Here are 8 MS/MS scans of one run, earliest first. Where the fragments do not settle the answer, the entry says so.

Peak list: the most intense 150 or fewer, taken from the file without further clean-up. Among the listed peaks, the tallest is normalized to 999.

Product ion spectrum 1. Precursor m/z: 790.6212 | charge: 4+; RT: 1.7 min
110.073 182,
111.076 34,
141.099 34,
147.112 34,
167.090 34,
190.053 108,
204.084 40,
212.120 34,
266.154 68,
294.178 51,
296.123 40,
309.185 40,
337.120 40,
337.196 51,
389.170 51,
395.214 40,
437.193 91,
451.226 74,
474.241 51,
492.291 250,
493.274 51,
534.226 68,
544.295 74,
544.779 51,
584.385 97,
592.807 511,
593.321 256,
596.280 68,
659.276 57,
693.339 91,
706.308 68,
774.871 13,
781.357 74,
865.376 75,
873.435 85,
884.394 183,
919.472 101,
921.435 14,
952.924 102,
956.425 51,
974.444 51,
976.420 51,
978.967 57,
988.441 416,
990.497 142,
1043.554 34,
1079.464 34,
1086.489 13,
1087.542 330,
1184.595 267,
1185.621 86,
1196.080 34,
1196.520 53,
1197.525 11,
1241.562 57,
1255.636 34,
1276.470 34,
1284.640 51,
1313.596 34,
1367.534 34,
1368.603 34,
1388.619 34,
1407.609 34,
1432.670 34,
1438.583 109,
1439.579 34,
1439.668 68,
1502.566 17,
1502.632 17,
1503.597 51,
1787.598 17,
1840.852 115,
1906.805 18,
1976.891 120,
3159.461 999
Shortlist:
1) (ac)-M(ox)FGFGHHGHHGQNPPAHAPPAAGGNQPTFK - 90%
Formula: C141H195N45O38S; Intensity explained: 59%; Order taken from the database: G3-H10, G11-N13, P14-A16, A22-Q26, P27-T28
Matched peaks:
- 110.073: Imm-H
- 111.076: Imm-H isotope
- 147.112: y1
- 190.053: b1
- 294.178: y2
- 337.120: b2
- 389.170: internal GHHG
- 451.226: y9-H2O++
- 492.291: y4
- 592.807: y12++
- 659.276: b18+++
- 865.376: b8-CH4SO
- 884.394: b16++
- 919.472: y9
- 952.924: b17++
- 978.967: y20++
- 988.441: b18++
- 990.497: y10
- 1087.542: y11
- 1184.595: y12
- 1255.636: y13
- 1502.632: b13
- 3159.461: p

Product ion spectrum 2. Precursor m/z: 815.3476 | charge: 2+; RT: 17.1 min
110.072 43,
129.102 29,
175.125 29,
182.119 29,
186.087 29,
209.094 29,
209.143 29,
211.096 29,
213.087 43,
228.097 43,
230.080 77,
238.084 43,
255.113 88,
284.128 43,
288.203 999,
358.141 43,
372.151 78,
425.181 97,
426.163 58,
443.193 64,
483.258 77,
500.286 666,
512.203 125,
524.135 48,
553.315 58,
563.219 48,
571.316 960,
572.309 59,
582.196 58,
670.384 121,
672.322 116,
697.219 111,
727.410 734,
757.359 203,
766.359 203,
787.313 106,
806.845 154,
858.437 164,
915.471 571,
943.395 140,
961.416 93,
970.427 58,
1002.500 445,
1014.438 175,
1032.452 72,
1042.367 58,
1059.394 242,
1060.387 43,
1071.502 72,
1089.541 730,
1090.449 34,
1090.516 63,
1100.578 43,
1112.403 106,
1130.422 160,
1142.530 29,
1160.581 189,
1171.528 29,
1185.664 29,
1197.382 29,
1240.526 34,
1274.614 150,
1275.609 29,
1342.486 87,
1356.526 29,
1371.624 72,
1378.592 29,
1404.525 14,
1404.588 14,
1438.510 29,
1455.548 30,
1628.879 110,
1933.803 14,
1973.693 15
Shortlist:
1) TSS(ph)NASSGMGVAPDIR - 60%
2) T(ph)SSNASSGMGVAPDIR - 25%
3) TS(ph)SNASSGMGVAPDIR - 15%
Matched peaks for the first candidate:
- 186.087: internal NA
- 213.087: internal PD
- 288.203: y2
- 372.151: b4-H3PO4
- 443.193: b5-H3PO4
- 483.258: y4-NH3
- 500.286: y4
- 524.135: b5-NH3
- 553.315: y5-H2O
- 571.316: y5
- 670.384: y6
- 672.322: y14-H3PO4++
- 697.219: b7-H2O
- 727.410: y7
- 766.359: p-H3PO4++
- 806.845: p-NH3++
- 858.437: y8
- 915.471: y9
- 961.416: b11-H3PO4
- 1002.500: y10
- 1032.452: b12-H3PO4
- 1042.367: b11-NH3
- 1059.394: b11
- 1089.541: y11
- 1112.403: b12-H2O
- 1130.422: b12
- 1160.581: y12
- 1274.614: y13
- 1275.609: y13 isotope
- 1342.486: b14

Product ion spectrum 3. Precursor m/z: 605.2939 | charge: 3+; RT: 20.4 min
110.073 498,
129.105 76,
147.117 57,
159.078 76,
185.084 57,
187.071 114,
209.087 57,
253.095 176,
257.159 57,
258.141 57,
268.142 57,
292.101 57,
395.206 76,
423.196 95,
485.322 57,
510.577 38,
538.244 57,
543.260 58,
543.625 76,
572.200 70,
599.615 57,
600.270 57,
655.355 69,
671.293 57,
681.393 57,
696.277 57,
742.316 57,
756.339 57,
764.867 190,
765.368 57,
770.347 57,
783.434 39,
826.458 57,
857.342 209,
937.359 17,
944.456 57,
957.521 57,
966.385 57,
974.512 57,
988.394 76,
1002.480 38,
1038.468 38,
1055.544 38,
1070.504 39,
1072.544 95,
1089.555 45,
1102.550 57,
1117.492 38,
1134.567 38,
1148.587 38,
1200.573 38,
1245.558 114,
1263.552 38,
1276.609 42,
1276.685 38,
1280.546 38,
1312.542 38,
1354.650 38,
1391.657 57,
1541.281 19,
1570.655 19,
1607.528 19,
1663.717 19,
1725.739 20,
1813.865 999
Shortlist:
1) DAVHDGFDMNARPLQK - 90%
Formula: C77H120N24O25S; Intensity explained: 56%; Order taken from the database: D1-A2, D5-F7, N10-L14, Q15-K16
Matched peaks:
- 110.073: Imm-H
- 159.078: a2
- 187.071: b2
- 257.159: y2-H2O
- 258.141: a3
- 423.196: b4
- 599.615: p-NH3+++
- 742.316: b7
- 756.339: y13-NH3++
- 764.867: y13++
- 765.368: y13++ isotope
- 770.347: b14++
- 857.342: b8
- 957.521: y8
- 988.394: b9
- 1055.544: y9-NH3
- 1072.544: y9
- 1312.542: b12-NH3
- 1391.657: y12
- 1813.865: p

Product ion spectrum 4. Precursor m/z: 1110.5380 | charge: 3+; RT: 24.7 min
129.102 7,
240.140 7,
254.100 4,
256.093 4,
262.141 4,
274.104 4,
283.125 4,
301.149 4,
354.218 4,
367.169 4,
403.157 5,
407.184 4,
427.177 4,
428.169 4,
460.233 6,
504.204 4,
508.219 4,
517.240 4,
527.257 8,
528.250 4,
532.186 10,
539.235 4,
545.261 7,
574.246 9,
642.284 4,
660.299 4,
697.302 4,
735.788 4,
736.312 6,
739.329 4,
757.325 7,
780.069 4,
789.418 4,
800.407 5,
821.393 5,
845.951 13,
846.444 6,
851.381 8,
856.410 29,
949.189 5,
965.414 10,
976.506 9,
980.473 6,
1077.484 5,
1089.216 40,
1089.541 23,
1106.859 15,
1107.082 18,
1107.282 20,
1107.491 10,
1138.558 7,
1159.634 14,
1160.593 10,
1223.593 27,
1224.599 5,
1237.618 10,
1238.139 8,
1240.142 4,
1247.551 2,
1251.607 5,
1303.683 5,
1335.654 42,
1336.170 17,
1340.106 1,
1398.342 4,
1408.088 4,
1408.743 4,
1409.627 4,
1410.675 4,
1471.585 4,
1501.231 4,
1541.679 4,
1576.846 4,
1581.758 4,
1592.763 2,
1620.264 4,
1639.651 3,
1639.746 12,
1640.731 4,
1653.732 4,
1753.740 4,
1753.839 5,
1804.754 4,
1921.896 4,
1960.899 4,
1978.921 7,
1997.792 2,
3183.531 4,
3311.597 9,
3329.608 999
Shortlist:
1) (ac)-ASSDEKPVPTPASTGGDGGPAGKPTTTSTM(ox)LLDK - 60%
Matched peaks:
- 129.102: y1-H2O
- 262.141: y2
- 532.186: b5
- 642.284: b6-H2O
- 739.329: b7-H2O
- 757.325: b7
- 845.951: y17++
- 856.410: b8
- 1138.558: y24++
- 1237.618: y26++
- 1335.654: y28++
- 1408.743: y13
- 1410.675: b14
- 1576.846: y15
- 1639.746: b17
- 1921.896: b21
- 1960.899: b22-H2O
- 1978.921: b22
- 3183.531: b33
- 3329.608: p

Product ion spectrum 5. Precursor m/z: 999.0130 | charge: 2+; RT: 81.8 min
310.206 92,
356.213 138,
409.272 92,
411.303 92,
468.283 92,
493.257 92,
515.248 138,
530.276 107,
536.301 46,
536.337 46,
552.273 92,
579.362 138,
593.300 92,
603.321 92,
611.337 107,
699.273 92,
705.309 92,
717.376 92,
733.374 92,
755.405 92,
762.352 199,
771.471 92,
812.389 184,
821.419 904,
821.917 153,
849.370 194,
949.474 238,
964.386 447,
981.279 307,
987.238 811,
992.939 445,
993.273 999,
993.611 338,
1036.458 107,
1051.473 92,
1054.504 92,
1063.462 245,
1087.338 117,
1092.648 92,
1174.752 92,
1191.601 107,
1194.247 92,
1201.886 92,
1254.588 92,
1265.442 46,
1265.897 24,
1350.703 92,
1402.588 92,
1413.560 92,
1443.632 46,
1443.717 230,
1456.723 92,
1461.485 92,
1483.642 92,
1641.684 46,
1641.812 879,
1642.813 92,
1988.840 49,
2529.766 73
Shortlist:
1) EIIPTGPLLVDSGGSEEQR - 90%
Formula: C85H141N23O32; Intensity explained: 37%; Order taken from the database: E1-I3, P4-T5, P7-L9, G14-R19
Matched peaks:
- 356.213: b3
- 536.301: b5-H2O
- 611.337: b6
- 705.309: y6
- 762.352: y7
- 812.389: y16-H2O++
- 821.419: y16++
- 821.917: y16++ isotope
- 849.370: y8
- 964.386: y9
- 1063.462: y10
- 1443.717: y14
- 1641.812: y16
- 1642.813: y16 isotope

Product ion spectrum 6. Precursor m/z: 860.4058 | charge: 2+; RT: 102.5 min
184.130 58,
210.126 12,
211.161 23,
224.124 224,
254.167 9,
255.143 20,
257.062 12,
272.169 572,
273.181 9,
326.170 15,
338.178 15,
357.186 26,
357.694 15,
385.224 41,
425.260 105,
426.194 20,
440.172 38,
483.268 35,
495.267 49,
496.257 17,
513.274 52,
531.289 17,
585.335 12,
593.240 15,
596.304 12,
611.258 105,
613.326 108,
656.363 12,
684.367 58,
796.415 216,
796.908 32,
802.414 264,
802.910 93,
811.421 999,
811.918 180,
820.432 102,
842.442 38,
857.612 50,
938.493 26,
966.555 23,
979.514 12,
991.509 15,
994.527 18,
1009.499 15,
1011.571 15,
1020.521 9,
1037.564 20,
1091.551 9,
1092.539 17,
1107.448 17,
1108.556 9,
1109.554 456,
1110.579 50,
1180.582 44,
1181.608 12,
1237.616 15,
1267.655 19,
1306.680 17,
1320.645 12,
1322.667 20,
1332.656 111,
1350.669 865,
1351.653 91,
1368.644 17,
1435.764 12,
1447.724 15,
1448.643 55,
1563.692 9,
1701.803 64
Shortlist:
1) RVEVEAPAAADAST(ph)PR - 95%
Formula: C68H115N22O28P; Intensity explained: 64%; Order taken from the database: V2-E3, V4-E5, P7-A10, S13-T14, P15-R16
Matched peaks:
- 255.143: y2-NH3
- 272.169: y2
- 385.224: b3
- 426.194: internal PAAAD
- 513.274: y5-H3PO4
- 585.335: a5
- 593.240: y5-H2O
- 596.304: b5-NH3
- 611.258: y5
- 613.326: b5
- 684.367: b6
- 811.421: p-H3PO4++
- 811.918: p-H3PO4++ isotope
- 994.527: b10
- 1009.499: y11-H3PO4
- 1091.551: b11-H2O
- 1092.539: b11-NH3
- 1109.554: b11
- 1180.582: b12
- 1237.616: y13-H3PO4
- 1350.669: b14-H3PO4
- 1447.724: b15-H3PO4
- 1448.643: b14
- 1563.692: y15

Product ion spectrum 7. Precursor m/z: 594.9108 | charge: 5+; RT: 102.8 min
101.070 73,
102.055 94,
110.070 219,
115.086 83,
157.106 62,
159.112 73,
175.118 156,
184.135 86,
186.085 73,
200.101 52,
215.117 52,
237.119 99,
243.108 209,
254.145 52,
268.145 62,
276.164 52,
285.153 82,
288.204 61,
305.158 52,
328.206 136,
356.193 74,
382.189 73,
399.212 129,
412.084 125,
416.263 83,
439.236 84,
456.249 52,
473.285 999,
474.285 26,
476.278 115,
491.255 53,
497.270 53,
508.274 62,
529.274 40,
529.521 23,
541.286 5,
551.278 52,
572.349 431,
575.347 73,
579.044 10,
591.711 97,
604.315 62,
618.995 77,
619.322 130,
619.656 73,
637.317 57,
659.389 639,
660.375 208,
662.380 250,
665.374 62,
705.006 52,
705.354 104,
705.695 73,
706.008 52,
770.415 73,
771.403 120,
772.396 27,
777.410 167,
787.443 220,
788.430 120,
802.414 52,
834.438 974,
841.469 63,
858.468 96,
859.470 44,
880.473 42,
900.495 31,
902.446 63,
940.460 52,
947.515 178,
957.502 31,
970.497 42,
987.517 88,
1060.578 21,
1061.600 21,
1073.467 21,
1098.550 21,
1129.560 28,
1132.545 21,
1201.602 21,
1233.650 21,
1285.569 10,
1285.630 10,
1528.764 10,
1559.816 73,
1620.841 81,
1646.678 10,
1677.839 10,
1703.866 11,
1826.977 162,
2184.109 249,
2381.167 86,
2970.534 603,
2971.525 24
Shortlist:
1) RQNHTYRPNRPLSPHEEAQSVGQLR - 99%
Formula: C125H200N46O39; Intensity explained: 50%; Order taken from the database: R1-N3, H4-T5, Y6-S13, P14-H15
Matched peaks:
- 101.070: Imm-Q
- 102.055: Imm-E
- 110.070: Imm-H
- 175.118: y1
- 200.101: internal AQ
- 268.145: b2-NH3
- 288.204: y2
- 382.189: b3-NH3
- 399.212: b3
- 416.263: y3
- 456.249: y4-NH3
- 473.285: y4
- 474.285: y4 isotope
- 572.349: y5
- 618.995: b15+++
- 637.317: b5
- 659.389: y6
- 665.374: internal PNRPLS
- 705.006: b17+++
- 770.415: y7-NH3
- 787.443: y7
- 802.414: b13-NH3++
- 841.469: y8-NH3
- 858.468: y8
- 859.470: y8 isotope
- 970.497: y9-NH3
- 987.517: y9
- 1098.550: y10-H2O
- 1620.841: b13
- 2184.109: b18
- 2381.167: b20-H2O
- 2970.534: p
- 2971.525: p isotope
Probable co-eluting peptide: AGNLGDSVTVTR, 2+, precursor 595.31. Ions: b3 243.108, y2 276.164, b4 356.193, y5 575.347, y6 662.380, y7 777.410, y8 834.438, y9 947.515

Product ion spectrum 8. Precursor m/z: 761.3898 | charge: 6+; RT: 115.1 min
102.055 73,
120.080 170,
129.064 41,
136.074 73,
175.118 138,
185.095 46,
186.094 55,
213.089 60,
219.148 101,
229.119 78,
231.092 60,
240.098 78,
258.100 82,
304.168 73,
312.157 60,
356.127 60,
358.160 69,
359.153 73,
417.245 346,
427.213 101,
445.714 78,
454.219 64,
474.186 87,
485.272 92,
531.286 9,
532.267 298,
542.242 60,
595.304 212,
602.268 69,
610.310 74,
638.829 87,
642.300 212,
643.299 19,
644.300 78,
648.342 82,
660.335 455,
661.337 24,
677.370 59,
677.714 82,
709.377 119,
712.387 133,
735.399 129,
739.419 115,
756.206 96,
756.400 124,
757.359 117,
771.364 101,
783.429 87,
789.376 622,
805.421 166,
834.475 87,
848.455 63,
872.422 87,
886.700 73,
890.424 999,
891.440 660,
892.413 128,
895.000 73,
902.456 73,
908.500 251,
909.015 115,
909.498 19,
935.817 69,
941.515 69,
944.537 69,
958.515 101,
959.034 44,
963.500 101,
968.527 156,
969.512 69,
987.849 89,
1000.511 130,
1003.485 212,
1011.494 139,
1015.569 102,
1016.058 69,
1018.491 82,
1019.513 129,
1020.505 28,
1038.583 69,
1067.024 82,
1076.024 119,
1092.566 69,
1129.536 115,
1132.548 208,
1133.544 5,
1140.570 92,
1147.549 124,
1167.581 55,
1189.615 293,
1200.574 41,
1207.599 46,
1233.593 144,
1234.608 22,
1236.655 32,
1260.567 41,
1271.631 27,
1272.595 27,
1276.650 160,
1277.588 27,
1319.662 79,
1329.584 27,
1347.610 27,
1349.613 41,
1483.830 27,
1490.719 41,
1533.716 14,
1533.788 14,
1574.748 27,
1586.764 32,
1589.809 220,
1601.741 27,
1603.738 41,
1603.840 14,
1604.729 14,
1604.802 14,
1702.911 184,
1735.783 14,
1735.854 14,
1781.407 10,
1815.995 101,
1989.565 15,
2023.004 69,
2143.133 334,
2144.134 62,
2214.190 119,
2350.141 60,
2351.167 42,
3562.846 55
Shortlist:
1) RVVEEVANAHGGRVDILVNNAAEQYVRPC(cam)ITEITEQDLER - 99%
Formula: C193H316N60O66S; Intensity explained: 49%; Order taken from the database: R1-V6, N8-A9, H10-G12, R13-D15, V18-N20, A22-E23, V26-R27, P28-I30, L38-E39
Matched peaks:
- 102.055: Imm-E
- 120.080: b2-NH3++
- 136.074: Imm-Y
- 175.118: y1
- 229.119: internal VE
- 358.160: internal VEE
- 359.153: internal TEQ
- 417.245: y3
- 445.714: y7++
- 474.186: internal TEQD
- 532.267: y4
- 610.310: b12++
- 660.335: y5
- 661.337: y5 isotope
- 712.387: b6
- 771.364: y6-H2O
- 783.429: b7
- 789.376: y6
- 805.421: b23+++
- 872.422: y7-H2O
- 890.424: y7
- 902.456: b25+++
- 908.500: b17++
- 968.527: b9
- 1003.485: y8
- 1011.494: y16++
- 1067.024: y17-NH3++
- 1132.548: y9
- 1133.544: y9 isotope
- 1233.593: y10
- 1586.764: y13-NH3
- 1589.809: b15
- 1603.738: y13
- 1604.729: y13 isotope
- 1702.911: b16
- 1815.995: b17
- 2143.133: b20
- 2144.134: b20 isotope
- 2214.190: b21
- 2350.141: y19

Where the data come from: Experimental condition: organism: Hordeum vulgare; strain: Golden Promise; material: embryo; extract: phosphopeptide enrichment (HAMMOC, titania). Peptides were produced with trypsin as the protease. Note that the instrument was TripleTOF 5600.